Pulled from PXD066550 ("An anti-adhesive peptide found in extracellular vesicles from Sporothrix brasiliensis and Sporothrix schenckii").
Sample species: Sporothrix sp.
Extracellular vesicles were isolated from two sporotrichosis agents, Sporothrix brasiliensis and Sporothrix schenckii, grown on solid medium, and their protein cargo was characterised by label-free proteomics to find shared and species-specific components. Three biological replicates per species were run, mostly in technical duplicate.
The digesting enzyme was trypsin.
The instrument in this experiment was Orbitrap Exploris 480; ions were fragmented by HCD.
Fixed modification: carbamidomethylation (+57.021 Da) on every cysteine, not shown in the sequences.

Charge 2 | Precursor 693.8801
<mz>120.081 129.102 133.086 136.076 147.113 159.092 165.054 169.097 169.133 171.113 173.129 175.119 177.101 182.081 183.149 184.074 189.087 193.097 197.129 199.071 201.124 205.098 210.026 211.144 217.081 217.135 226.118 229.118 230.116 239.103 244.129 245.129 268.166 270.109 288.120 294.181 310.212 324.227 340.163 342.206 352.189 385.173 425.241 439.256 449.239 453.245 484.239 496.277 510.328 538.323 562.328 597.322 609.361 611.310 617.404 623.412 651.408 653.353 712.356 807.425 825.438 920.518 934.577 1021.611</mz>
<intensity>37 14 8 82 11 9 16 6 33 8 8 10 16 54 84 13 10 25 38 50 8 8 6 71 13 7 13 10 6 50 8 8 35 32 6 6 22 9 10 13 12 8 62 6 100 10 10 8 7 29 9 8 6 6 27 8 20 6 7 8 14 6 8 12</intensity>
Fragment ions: 136.08 = imm. Y | 182.08 = y1 | 189.09 = a2 | 199.07 = b2-H2O | 217.08 = b2 | 239.10 = y2 | 268.17 = APV internal | 270.11 = b3-H2O | 288.12 = b3 | 310.21 = PVI internal | 324.23 = LLP internal | 342.21 = IDL internal | 352.19 = y3 | 385.17 = b4 | 425.24 = PVID internal | 439.26 = DLLP internal | 449.24 = y4 | 484.24 = b5 | 538.32 = PVIDL internal | 562.33 = y5 | 597.32 = b6 | 651.41 = PVIDLL internal | 712.36 = b7 | 807.43 = b8-H2O | 825.44 = b8 | 920.52 = b9-H2O
Peptide: DTAPVIDLLPLGY (confidence 99%)
PTMs: none | Formula: C65H103N13O20 | Theoretical neutral mass: 1385.7442 Da | Matched intensity: 53% | Bonds covered: 11 of 12 | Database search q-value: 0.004 | Peptide ends: one end was not made by the enzyme | Residues whose order the peaks leave open: D1-T2